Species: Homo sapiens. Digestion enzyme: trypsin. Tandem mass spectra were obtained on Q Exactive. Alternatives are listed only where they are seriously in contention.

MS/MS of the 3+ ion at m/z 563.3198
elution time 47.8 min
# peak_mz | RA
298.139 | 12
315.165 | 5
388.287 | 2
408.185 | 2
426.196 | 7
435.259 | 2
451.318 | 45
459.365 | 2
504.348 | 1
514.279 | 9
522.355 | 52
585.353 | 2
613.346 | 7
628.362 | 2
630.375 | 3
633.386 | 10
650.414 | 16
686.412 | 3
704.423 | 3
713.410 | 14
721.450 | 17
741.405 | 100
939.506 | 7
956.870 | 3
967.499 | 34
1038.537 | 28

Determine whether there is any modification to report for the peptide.
Yes. The peptide carries the following: acetylation on the N-terminus and a TMTpro tag on K12.

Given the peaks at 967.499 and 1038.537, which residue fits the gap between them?
The residue matching the gap of 71.038 is alanine (A), residue mass 71.037.

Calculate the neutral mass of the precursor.
Computed: 1686.938 Da. Method: (m/z − 1.00728) × 3.

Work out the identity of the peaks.
- y1 +K[+304.2071], 451.318
- y2 +A, 522.355
- y3 +Q, 650.414
- y4 +A, 721.450
- b4, 514.279
- b5 +V, 613.346
- b6 +Q, 741.405
- b8 +PE, 967.499
- b9 +A, 1038.537
- y2-H2O, 504.348
- y3-NH3, 633.386
- y4-NH3, 704.423
- a5, 585.353
- a6, 713.410
- a8, 939.506
- int PEA, 298.139
- int QPEA, 426.196

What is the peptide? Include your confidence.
{"[+42.0106]-AMLRVQPEAQAK[+304.2071]": 0.99}